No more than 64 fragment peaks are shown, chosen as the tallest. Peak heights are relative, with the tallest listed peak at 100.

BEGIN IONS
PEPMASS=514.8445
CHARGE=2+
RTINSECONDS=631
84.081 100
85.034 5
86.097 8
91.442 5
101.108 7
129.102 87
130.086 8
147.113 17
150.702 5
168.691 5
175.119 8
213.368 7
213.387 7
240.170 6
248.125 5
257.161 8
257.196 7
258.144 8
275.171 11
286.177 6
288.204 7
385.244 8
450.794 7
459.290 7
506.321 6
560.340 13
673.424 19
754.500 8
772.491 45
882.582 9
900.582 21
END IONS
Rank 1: KKVITALQK [99%]
Modified residues: none
Monoisotopic mass: 1027.6754 Da
Intensity explained: 86%
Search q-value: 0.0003
From protein: Triosephosphate isomerase (tpiA, A0A1H4P4H0)
Protein positions: 110-118
Assignments: 84.081 = imm K-NH3, 86.097 = imm L/I, 101.108 = a(1)+, 129.102 = y(1)-H2O+, 130.086 = y(1)-NH3+, 147.113 = y(1)+, 240.170 = b(2)-NH3+, 257.161 = y(2)-H2O+, 257.196 = b(2)+, 258.144 = y(2)-NH3+, 275.171 = y(2)+, 286.177 = int. ITA, 385.244 = int. VITA, 450.794 = y(8)++, 459.290 = y(4)+, 560.340 = y(5)+, 673.424 = y(6)+, 772.491 = y(7)+, 882.582 = b(8)+, 900.582 = y(8)+

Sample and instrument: The biological material was derived from Maribacter sp. MAR_2009_72. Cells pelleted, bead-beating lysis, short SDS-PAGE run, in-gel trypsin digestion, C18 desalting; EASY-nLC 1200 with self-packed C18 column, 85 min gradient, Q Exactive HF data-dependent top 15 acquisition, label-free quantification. Recorded for this sample: strain: MAR_2009_72 (DSM 29384); material: cells; medium: HaHa_100V with 0.3 g/L casamino acids; treatment: galactose; dose: 2 g/L; time: harvest at OD600 0.25. Proteolysis: trypsin. The mass spectrometer used was Q Exactive HF, with HCD as the fragmentation method.